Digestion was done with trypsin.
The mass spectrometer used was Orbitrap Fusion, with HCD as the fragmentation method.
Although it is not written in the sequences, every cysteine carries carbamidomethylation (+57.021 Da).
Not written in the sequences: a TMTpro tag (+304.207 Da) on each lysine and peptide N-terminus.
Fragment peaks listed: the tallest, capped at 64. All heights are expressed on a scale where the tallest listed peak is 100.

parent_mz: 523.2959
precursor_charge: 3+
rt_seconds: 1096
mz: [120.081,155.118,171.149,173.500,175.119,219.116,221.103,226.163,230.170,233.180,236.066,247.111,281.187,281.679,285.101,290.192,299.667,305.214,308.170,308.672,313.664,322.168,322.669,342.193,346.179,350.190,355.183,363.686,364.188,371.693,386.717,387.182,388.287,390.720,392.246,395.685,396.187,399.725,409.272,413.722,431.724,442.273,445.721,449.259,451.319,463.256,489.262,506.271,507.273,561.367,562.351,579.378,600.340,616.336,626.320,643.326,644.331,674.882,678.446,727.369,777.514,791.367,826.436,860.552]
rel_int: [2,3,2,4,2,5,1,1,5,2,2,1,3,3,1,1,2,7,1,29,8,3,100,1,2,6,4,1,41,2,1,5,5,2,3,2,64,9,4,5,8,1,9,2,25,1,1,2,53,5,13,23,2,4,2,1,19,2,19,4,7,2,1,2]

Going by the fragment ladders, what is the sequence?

The precursor at m/z 523.2959 with charge 3+ has a neutral mass of 1566.866 Da.

In the y series, reading runs from the C-terminus and begins at water plus a proton (19.018):
y1 451.319: +432.301 = K(+304.21)
y2 579.378: +128.059 = Q
y3 678.446: +99.068 = V
y4 777.514: +99.068 = V
Last y ion to MH+: 790.36 = a gap, left open

b ions read from the N-terminal end; the starting point is a proton (1.007):
b1 392.246: +391.239 = S with the terminal +304.21
b2 507.273: +115.027 = D
b3 644.331: +137.058 = H
b4 791.367: +147.036 = M(+15.99)

Match = SDHM[+15.9949]VVQK, mass (calc.) = 1566.869 Da.

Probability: 99%
Fragment ions: 322.669 = b3++, 396.187 = b4++, 507.273 = b2, 451.319 = y1, 579.378 = y2, 644.331 = b3, 678.446 = y3, 562.351 = y2-NH3, 445.721 = b5++, 313.664 = b3-H2O++, 777.514 = y4, 305.214 = intact tag, 219.116 = internal-M[+15.9949]V-CO, 387.182 = b4-H2O++, 561.367 = y2-H2O, 616.336 = a3, 727.369 = b4-CH4SO, 281.679 = y2-NH3++, 392.246 = b1, 860.552 = y5-CH4SO, 626.320 = b3-H2O, 346.179 = internal-M[+15.9949]VV, 791.367 = b4, 247.111 = internal-M[+15.9949]V, 826.436 = b5-CH4SO, 489.262 = b2-H2O, 290.192 = y2++, 226.163 = y1++, 285.101 = internal-HM[+15.9949]